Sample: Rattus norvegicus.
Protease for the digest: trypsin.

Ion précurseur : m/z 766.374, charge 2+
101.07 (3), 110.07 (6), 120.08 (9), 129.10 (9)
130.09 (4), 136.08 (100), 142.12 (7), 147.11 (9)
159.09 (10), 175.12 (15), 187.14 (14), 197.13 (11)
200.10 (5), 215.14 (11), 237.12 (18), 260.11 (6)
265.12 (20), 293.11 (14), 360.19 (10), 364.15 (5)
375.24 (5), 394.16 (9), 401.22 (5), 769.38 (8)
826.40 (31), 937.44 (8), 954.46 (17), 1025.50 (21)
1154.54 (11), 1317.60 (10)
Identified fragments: 175.12 (y1 +R) | 375.24 (y3 +SL) | 769.38 (y7) | 826.40 (y8 +G) | 954.46 (y9 +Q) | 1025.50 (y10 +A) | 1154.54 (y11 +E) | 1317.60 (y12 +Y) | 215.14 (b2 +IT) | 197.13 (b2-H2O) | 360.19 (b3-H2O) | 187.14 (a2) | 200.10 (int AQ) | 237.12 (int TY-CO) | 265.12 (int TY) | 293.11 (int YE) | 364.15 (int YEA) | 394.16 (int TYE) | 101.07 (immonium Q) | 136.08 (immonium Y)
Match: ITYEAQGSSGYSLR
Match confidence: confident, 99%
Mods: none
Elemental formula: C66H102N18O24
Share of listed intensity explained: 82%
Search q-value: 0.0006
Protein: Plasma kallikrein (Klkb1, P14272)
Location: 360-373